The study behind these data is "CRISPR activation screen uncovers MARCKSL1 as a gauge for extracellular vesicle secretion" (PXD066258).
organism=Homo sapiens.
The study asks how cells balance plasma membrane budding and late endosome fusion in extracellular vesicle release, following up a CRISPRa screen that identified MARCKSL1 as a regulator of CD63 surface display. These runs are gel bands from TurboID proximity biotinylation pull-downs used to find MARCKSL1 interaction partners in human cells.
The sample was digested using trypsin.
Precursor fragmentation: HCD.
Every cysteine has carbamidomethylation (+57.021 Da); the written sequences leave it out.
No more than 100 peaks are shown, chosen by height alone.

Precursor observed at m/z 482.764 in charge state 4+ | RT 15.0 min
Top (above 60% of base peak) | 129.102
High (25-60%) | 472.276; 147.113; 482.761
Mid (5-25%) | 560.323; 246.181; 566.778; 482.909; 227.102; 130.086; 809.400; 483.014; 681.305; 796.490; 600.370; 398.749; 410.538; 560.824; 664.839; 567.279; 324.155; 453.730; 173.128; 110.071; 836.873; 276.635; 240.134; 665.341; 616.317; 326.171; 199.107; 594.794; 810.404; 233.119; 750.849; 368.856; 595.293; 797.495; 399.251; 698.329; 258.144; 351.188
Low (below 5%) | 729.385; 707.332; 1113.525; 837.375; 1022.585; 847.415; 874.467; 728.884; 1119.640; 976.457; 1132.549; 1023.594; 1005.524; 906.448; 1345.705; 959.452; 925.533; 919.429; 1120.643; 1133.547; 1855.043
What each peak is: {"147.11": "y1+", "246.18": "y2+", "472.28": "y4+", "600.37": "y5+", "796.49": "y7+", "398.75": "y7++", "925.53": "y8+", "1022.59": "y9+", "1119.64": "y10+", "560.32": "y10++", "351.19": "b3+", "233.12": "b4++", "276.64": "b5++", "681.31": "b6+", "809.40": "b7+", "906.45": "b8+", "453.73": "b8++", "1132.55": "b10+", "566.78": "b10++", "410.54": "b11+++", "664.84": "b12++", "728.88": "b13++", "129.10": "y1-H2O+", "130.09": "y1-NH3+", "482.76": "precursor++++", "199.11": "int. PE-CO", "227.10": "int. PE", "240.13": "int. EK-H2O", "258.14": "int. EK", "324.16": "int. PPE", "326.17": "int. EPV", "110.07": "imm(H)", "399.25": "y7++ M+1", "483.01": "precursor++++ M+1", "560.82": "y10++ M+1", "567.28": "b10++ M+1", "665.34": "b12++ M+1", "797.50": "y7+ M+1", "810.40": "b7+ M+1", "1023.59": "y9+ M+1", "1120.64": "y10+ M+1", "1133.55": "b10+ M+1"}
Ranking:
- GRHNSEKPPEPVKPEVK [99%]
Formula: C84H138N26O26
Cleavages seen: 13 of 16
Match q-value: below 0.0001
From protein: Cysteine and histidine-rich domain-containing protein 1 (CHORDC1, Q9UHD1)
Organism: Homo sapiens
Precursor neutral mass: 1927.027 Da
Order not shown by the fragments: G1-H3, P14-E15